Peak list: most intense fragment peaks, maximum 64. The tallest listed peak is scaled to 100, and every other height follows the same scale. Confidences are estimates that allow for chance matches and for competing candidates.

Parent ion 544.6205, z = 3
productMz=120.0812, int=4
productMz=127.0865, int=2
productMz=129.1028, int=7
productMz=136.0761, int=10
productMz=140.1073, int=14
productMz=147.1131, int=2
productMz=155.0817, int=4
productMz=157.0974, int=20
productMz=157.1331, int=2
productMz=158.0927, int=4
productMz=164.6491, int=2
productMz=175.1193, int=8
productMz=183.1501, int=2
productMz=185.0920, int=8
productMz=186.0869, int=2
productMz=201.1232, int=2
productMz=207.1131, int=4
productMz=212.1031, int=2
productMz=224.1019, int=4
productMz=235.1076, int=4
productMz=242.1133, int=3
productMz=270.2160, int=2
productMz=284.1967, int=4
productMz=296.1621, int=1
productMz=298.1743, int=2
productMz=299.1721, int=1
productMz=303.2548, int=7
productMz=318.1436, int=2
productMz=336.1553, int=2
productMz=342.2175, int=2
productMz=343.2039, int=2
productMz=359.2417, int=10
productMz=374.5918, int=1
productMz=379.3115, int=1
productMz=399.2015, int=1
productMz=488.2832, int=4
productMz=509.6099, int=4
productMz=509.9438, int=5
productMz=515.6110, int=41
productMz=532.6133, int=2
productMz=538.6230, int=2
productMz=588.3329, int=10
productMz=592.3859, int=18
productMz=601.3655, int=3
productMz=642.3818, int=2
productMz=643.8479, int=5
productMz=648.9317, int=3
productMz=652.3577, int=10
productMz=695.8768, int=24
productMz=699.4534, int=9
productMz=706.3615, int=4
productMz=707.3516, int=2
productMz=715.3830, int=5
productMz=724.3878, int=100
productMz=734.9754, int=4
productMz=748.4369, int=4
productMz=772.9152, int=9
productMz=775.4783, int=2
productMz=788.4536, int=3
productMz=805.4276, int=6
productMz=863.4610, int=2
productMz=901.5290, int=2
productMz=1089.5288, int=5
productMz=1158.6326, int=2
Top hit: SPGSQGVRDFIEK[Propionyl]R - 90%
Modifications: propionylation on K13 | Formula: C70H114N22O23 | Theoretical neutral mass: 1630.8427 Da | Precursor mass error: -1.9 ppm | Bonds covered: 11 of 13 | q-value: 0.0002 | Source protein: NADH dehydrogenase [ubiquinone] 1 alpha subcomplex subunit 2 (NDUFA2, O43678) | Residues: 27-40 | Protein's organism: Homo sapiens
Assigned peaks:
  175.1193 y1
  359.2417 y2
  488.2832 y3
  601.3655 y4
  748.4369 y5
  863.4610 y6
  588.3329 y9(2+)
  652.3577 y10(2+)
  695.8768 y11(2+)
  724.3878 y12(2+)
  772.9152 y13(2+)
  515.6110 y13(3+)
  185.0920 b2
  242.1133 b3
  158.0927 y1-NH3
  342.2175 y2-NH3
  1158.6326 y9-NH3
  643.8479 y10-NH3(2+)
  715.3830 y12-H2O(2+)
  224.1019 b3-H2O
  157.0974 a2
  538.6230 precursor-H2O(3+)
  127.0865 internal-PG-CO
  155.0817 internal-PG
  186.0869 internal-QG
  120.0812 Imm-F

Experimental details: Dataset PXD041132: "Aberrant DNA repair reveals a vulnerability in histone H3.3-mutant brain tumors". Source organism: Homo sapiens. Conditions of this sample: strain: U2OS; material: cells (histone gel bands from total extract). Proteolysis was carried out with trypsin. Acquisition details: instrument Q Exactive HF, fragmentation HCD.